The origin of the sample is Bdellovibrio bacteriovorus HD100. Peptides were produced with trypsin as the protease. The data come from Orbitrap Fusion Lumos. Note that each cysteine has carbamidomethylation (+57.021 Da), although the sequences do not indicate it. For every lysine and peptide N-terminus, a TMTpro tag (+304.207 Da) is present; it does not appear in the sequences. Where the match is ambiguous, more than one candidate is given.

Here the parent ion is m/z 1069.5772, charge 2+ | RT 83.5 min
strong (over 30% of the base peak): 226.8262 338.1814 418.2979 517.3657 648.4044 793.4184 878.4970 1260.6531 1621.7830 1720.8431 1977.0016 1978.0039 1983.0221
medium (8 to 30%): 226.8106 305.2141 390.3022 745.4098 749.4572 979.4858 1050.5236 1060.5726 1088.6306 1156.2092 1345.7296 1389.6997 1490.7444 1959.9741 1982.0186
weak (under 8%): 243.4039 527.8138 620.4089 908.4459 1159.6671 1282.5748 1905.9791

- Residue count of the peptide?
  Its length is 16 residues.

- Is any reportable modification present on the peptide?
  The answer is no.

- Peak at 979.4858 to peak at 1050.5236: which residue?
  The observed gap, 71.0378, agrees with the residue mass of alanine (A), 71.0371.

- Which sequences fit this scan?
  LVMTEPLAADNIVEYR (99%)

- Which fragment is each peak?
  305.2141 -> whole tag, 338.1814 -> y(2), 390.3022 -> a(1), 418.2979 -> b(1), 517.3657 -> b(2), 620.4089 -> a(3), 648.4044 -> b(3), 749.4572 -> b(4), 793.4184 -> y(6), 878.4970 -> b(5), 908.4459 -> y(7), 979.4858 -> y(8), 1050.5236 -> y(9), 1060.5726 -> precursor-H2O++, 1088.6306 -> b(7), 1159.6671 -> b(8), 1260.6531 -> y(11), 1345.7296 -> b(10), 1389.6997 -> y(12), 1490.7444 -> y(13), 1621.7830 -> y(14), 1720.8431 -> y(15)

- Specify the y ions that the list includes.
  y2, y6, y7, y8, y9, y11, y12, y13, y14 and y15.

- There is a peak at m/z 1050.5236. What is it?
  The ion observed at m/z 1050.5236 is y(9). It represents the last 9 residues (AADNIVEYR), charge 1+.

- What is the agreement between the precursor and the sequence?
  The m/z should be 1069.5780 in theory, so the error is -0.7 ppm.